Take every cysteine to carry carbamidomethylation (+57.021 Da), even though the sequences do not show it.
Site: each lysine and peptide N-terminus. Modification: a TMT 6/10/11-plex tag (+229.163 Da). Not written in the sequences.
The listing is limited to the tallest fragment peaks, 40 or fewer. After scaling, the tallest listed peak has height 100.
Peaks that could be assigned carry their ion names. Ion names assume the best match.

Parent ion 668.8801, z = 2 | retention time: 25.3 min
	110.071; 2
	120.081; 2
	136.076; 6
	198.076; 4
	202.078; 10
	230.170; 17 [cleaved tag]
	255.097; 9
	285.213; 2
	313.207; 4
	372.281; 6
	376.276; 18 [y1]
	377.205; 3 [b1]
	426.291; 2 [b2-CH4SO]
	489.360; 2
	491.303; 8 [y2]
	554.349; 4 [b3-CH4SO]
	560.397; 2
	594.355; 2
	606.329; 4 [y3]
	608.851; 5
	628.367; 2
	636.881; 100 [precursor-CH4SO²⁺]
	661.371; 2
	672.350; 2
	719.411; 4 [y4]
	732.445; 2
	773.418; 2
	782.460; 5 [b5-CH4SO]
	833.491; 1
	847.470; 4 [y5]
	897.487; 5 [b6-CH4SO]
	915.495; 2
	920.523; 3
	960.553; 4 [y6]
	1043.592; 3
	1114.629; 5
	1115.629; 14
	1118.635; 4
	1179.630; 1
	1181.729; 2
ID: M(ox)IQIDDK 99%
Formula: C52[13C]8H103N11[15N]2O18S; Monoisotopic mass: 1335.7474 Da; Precursor mass error: -1.3 ppm; Matched intensity: 64%; Cleavages seen: 6 of 6; Measured neutral mass: 1335.746 Da; Residues the ladder does not order: none

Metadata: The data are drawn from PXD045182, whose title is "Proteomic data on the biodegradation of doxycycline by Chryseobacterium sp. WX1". Taxonomy: Chryseobacterium sp. P567. The sample: strain: WX1; material: cells; time: 24 h; medium: doxycycline degradation medium. The protease used was trypsin. Acquired on Orbitrap Exploris 480 with HCD.